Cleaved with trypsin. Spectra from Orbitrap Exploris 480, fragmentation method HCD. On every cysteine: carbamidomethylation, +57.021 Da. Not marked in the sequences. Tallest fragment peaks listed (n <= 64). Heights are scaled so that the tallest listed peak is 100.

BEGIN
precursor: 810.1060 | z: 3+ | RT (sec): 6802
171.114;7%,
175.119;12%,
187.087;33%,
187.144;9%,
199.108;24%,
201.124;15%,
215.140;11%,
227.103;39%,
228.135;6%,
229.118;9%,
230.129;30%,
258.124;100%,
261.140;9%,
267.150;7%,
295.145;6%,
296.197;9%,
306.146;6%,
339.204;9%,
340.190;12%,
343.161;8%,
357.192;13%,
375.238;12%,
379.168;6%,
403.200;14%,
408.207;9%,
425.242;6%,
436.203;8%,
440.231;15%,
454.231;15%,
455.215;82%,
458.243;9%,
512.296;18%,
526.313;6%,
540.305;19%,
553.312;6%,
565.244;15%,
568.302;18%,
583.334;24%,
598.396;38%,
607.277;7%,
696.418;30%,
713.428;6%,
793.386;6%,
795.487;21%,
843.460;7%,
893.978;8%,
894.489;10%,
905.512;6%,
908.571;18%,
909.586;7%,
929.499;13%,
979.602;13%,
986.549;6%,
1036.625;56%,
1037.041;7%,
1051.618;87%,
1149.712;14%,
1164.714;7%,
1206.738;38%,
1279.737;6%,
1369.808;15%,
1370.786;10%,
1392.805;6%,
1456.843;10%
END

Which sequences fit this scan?
1) AWVTLATNDSYGLGALVLAHSLR - firm

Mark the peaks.
175.119  y1
375.238  y3
512.296  y4
583.334  y5
696.418  y6
795.487  y7
908.571  y8
979.602  y9
1036.625  y10
1149.712  y11
1206.738  y12
1369.808  y13
1456.843  y14
843.460  y16²⁺
893.978  y17²⁺
929.499  y18²⁺
258.124  b2
357.192  b3
458.243  b4
440.231  b4-H2O
553.312  b5-H2O
230.129  a2
171.114  GL internal
187.144  TL-CO internal
201.124  VT internal
215.140  TL internal
228.135  GLG internal

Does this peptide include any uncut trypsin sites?
None.

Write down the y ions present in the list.
y1, y3, y4, y5, y6, y7, y8, y9, y10, y11, y12, y13, y14, y16, y17 and y18.

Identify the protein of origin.
glycogenin glucosyltransferase (A0A8R2QV66), residues 5 to 27 (not unique: other genes encoding it, 3).